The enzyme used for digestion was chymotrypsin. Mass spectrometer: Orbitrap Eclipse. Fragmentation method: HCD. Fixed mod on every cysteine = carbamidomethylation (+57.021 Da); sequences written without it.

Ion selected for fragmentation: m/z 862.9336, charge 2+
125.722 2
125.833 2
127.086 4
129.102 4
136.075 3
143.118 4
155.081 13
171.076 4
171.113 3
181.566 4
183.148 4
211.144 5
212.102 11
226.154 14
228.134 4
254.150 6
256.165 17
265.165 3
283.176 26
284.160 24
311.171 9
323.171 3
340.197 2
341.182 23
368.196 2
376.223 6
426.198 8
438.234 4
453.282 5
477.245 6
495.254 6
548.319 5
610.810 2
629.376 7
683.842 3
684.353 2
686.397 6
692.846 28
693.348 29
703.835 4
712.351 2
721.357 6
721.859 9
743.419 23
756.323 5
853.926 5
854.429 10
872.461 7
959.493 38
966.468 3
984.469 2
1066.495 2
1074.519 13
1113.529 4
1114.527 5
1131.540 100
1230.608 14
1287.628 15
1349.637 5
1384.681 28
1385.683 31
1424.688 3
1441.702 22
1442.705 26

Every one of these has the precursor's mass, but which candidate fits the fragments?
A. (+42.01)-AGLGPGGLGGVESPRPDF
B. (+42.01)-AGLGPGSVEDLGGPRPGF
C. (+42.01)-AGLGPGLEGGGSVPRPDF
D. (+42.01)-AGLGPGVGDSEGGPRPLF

(+42.01)-AGLGPGVGDSEGGPRPLF (D). How many b and y ions does each candidate match? 11 for A, 11 for B, 11 for C and 20 for D.

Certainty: 99%
Annotation:
mz,ion
1131.540,y(11)
959.493,y(9)
1385.683,y(14) iso1
693.348,y(14)++ iso1
692.846,y(14)++
1384.681,y(14)
1442.705,y(15) iso1
284.160,b(3)
743.419,y(7)
341.182,b(4)
1441.702,y(15)
256.165,a(3)
1287.628,y(13)
1230.608,y(12)
1074.519,y(10)
155.081,int. GP
212.102,int. GPG
854.429,prec-H2O++ iso1
311.171,int. GPGV
721.859,y(15)++ iso1
426.198,int. PGVGD
629.376,y(5)
872.461,y(8)
721.357,y(15)++
686.397,y(6)
254.150,int. PGV
376.223,y(3)
495.254,b(6)
477.245,b(6)-H2O
211.144,int. PL
853.926,prec-H2O++
1114.527,y(11)-H2O iso1
1349.637,b(15)
438.234,b(5)
228.134,int. GLG
127.086,int. GP-CO
1113.529,y(11)-H2O
143.118,int. GL-CO
171.076,b(2)
183.148,int. PL-CO
323.171,b(4)-H2O
1424.688,y(15)-NH3
683.842,y(14)-H2O++
171.113,int. GL
712.351,y(15)-H2O++